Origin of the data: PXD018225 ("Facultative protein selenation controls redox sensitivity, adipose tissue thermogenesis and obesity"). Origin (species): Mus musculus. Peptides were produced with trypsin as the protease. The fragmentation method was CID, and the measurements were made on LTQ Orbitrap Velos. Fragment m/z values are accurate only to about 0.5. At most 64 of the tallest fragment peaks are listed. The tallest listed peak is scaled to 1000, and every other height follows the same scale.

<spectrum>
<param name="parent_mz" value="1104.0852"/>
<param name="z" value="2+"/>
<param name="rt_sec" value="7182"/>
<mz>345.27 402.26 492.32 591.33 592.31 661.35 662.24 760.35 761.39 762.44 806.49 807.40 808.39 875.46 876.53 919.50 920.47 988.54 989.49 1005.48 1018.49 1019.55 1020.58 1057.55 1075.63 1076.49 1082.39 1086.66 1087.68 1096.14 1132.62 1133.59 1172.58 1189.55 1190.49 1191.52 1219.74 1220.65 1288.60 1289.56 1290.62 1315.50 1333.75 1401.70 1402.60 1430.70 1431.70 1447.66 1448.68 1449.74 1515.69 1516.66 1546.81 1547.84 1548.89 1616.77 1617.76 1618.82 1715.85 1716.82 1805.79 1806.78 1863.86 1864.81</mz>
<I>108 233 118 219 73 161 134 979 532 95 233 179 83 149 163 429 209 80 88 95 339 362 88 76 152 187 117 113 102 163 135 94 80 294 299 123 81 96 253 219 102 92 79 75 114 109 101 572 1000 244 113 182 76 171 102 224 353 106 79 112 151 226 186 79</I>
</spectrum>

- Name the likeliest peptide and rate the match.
  [TMT6plex]-DFVTNLVNSLDVGSDNIR
Estimated probability: 0.99

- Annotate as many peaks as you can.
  [(345.27, "b1"), (402.26, "y3"), (492.32, "b2"), (591.33, "b3"), (592.31, "b3+i"), (661.35, "y6"), (760.35, "y7"), (761.39, "y7+i"), (806.49, "b5"), (875.46, "y8"), (919.50, "b6"), (920.47, "b6+i"), (988.54, "y9"), (1018.49, "b7"), (1057.55, "y10-H2O"), (1075.63, "y10"), (1132.62, "b8"), (1133.59, "b8+i"), (1172.58, "y11-NH3"), (1189.55, "y11"), (1219.74, "b9"), (1288.60, "y12"), (1289.56, "y12+i"), (1401.70, "y13"), (1430.70, "b11-NH3"), (1431.70, "b11-NH3+i"), (1447.66, "b11"), (1515.69, "y14"), (1546.81, "b12"), (1616.77, "y15"), (1715.85, "y16"), (1805.79, "b15")]

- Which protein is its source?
  Collagen alpha-3(VI) chain (Col6a3, E9PWQ3), residues 659 to 676.